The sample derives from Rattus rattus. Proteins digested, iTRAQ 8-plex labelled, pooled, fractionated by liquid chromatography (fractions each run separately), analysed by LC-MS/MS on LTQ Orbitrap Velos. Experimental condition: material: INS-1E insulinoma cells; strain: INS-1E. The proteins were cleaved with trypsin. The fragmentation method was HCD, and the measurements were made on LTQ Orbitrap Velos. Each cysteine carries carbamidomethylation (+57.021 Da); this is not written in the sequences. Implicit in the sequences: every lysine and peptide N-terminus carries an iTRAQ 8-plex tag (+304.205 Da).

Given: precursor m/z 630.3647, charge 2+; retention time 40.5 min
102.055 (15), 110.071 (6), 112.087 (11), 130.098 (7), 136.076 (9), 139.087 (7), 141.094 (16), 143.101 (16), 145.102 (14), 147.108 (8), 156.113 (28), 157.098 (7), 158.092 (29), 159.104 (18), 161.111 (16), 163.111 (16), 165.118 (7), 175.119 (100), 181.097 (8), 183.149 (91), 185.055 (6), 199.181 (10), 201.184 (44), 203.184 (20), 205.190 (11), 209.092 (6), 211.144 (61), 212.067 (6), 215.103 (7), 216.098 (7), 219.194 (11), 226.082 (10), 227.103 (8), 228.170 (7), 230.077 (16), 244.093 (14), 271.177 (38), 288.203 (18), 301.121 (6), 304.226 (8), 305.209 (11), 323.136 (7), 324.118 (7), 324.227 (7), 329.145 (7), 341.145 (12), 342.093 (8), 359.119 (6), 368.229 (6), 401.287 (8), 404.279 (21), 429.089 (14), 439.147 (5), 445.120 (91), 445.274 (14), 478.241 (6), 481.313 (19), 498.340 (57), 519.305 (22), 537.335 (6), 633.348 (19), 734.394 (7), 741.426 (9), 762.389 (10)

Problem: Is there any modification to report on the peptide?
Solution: No.

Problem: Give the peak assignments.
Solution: 175.119: y1+ | 498.340: y4+ | 271.177: y2-NH3+ | 158.092: y1-NH3+ | 519.305: b2+ | 404.279: b1+ | 633.348: b3+ | 481.313: y4-NH3+ | 288.203: y2+ | 102.055: immonium E | 341.145: NEP internal | 112.087: immonium R-NH3 | 305.209: intact tag | 762.389: b4+ | 741.426: y6+ | 401.287: y3+ | 734.394: a4+ | 324.227: PII internal | 323.136: NEP-H2O internal | 359.119: DNE internal

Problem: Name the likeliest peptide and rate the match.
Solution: VDNEPIIR
Chance of being right: 99%
Alternatives: none